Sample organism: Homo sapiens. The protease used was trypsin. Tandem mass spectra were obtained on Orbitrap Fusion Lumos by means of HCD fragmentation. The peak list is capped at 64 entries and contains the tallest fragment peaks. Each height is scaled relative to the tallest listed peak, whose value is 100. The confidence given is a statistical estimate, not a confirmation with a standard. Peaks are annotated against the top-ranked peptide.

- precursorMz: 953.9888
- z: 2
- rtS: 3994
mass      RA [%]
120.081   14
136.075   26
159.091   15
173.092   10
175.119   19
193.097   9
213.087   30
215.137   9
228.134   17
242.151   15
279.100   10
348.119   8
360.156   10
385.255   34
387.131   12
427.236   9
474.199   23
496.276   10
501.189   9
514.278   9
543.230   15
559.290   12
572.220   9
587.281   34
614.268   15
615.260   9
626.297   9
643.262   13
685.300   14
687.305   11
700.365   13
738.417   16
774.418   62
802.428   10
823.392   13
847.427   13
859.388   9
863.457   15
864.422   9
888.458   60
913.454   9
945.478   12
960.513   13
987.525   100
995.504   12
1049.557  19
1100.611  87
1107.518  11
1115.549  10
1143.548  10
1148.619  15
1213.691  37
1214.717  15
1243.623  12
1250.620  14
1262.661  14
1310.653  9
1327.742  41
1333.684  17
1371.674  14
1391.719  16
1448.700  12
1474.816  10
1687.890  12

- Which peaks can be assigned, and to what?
  175.12  y1 +R
385.26  y3 +PI
774.42  y6 +PYE
888.46  y7 +N
987.53  y8 +V
1100.61  y9 +I
1213.69  y10 +L
1327.74  y11 +N
1474.82  y12 +F
1115.55  b10-H2O
193.10  a2
945.48  prec-NH3++
213.09  internal-PD
228.13  internal-NL
360.16  internal-PDF
474.20  internal-PDFN
587.28  internal-PDFNL
700.37  internal-PDFNLI
120.08  imm. F
136.08  imm. Y

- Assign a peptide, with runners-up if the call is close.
  GYPDFNLIVNPYEPIR, probability 0.99

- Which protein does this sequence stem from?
  2'-5'-oligoadenylate synthase-like protein (OASL, Q15646), residues 362 to 377.

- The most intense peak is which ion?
  The ion observed at m/z 987.525 is y8. It represents the last 8 residues (VNPYEPIR), charge 1+.

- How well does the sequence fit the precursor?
  Since the calculated m/z is 953.9885, the error works out to +0.3 ppm.

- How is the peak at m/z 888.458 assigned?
  Peak m/z 888.458 -> y7: the last 7 residues (NPYEPIR), charge 1+.